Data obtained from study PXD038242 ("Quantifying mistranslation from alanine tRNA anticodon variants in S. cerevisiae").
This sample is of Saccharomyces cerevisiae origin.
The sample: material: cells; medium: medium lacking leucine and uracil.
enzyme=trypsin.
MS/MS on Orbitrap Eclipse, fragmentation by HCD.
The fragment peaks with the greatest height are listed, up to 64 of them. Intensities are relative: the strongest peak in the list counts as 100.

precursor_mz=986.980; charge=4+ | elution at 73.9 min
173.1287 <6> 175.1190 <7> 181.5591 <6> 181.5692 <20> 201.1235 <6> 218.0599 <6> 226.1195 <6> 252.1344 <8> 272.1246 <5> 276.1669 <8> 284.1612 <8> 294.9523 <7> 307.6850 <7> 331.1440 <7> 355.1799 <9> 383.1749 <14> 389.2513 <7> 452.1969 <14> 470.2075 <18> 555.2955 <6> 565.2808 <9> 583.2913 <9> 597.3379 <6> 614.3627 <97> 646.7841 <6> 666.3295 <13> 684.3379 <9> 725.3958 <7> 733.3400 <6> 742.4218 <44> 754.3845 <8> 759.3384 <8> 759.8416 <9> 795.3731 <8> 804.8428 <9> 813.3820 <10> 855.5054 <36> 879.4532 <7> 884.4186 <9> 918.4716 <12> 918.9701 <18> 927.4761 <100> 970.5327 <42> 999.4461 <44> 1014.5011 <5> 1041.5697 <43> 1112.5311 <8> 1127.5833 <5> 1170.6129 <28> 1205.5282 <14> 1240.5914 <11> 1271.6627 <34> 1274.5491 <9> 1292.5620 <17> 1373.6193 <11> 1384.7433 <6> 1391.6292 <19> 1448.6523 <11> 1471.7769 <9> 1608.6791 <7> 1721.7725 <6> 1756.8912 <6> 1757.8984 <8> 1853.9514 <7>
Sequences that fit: {"VTTYGESHC[+57.0215]K[+42.0106]SVGC[+57.0215]IVDGVPPGMSLTEADIQPQLTR": "almost certain, 99%"}
Modified residues: carbamidomethylation on C9, acetylation on K10 and carbamidomethylation on C14 | Chemical formula: C167H270N46O58S3 | Calculated monoisotopic mass: 3943.8754 Da | Intensity explained: 76% | Taxon: Saccharomyces cerevisiae | Observed mass: 3943.891 Da
Peaks accounted for: 175.12 y1, 276.17 y2, 389.25 y3, 614.36 y5, 307.69 y5 2+, 742.42 y6, 855.51 y7, 970.53 y8, 1041.57 y9, 1170.61 y10, 1271.66 y11, 1384.74 y12, 1471.78 y13, 1756.89 y16, 1853.95 y17, 927.48 y17 2+, 201.12 b2, 1205.53 b10, 1292.56 b11, 646.78 b11 2+, 1391.63 b12, 1448.65 b13, 1608.68 b14, 804.84 b14 2+, 1721.77 b15, 597.34 y5-NH3, 725.40 y6-NH3, 918.47 y17-H2O 2+, 918.97 y17-NH3 2+, 284.16 b3-H2O, 1274.55 b11-H2O, 1373.62 b12-H2O, 173.13 a2, 218.06 internal GC[+57.0215], 226.12 internal QP, 252.13 internal PPG, 272.12 internal VDG, 331.14 internal C[+57.0215]K[+42.0106], 383.17 internal PPGM, 470.21 internal PPGMS, 583.29 internal PPGMSL, 1757.90 y16 isotope